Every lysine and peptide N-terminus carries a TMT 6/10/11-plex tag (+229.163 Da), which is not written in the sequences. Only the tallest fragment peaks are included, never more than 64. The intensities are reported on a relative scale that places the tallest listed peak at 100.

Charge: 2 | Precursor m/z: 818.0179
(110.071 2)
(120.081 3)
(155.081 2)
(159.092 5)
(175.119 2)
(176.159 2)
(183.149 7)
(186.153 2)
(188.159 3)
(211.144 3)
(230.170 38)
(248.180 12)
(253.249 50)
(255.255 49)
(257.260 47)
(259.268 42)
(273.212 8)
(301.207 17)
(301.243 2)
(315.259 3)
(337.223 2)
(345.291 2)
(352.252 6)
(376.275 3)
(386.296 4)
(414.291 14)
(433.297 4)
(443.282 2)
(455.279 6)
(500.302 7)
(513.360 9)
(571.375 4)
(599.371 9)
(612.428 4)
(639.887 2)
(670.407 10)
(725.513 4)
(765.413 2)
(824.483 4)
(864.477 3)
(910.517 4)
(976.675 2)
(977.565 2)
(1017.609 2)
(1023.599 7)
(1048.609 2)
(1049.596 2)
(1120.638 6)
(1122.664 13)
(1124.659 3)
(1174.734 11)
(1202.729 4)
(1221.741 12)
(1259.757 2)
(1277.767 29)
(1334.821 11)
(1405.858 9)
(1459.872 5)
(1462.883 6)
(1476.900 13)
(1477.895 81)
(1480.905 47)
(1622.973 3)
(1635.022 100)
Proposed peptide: AIVVLLVNEGK plus a sodium ion in place of a proton (+21.982 Da), site not determined, 0.90
Measured neutral mass: 1634.021 Da
Fragment assignments: y1 376.275, y2 433.297, y6 910.517, y7 1023.599, y8 1122.664, y9 1221.741, y10 1334.821, b1 301.207, b2 414.291, b3 513.360, b4 612.428, b5 725.513, b9 1202.729, b10 1259.757, a1 273.212, a2 386.296, a9 1174.734, p 1635.022, cleaved tag 230.170

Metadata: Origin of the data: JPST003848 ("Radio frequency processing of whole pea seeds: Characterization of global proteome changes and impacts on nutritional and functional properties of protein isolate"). The sample originates from Lathyrus oleraceus subsp. oleraceus. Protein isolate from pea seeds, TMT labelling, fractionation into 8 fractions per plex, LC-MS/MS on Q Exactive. The sample was digested using trypsin. Mass spectrometer: Q Exactive.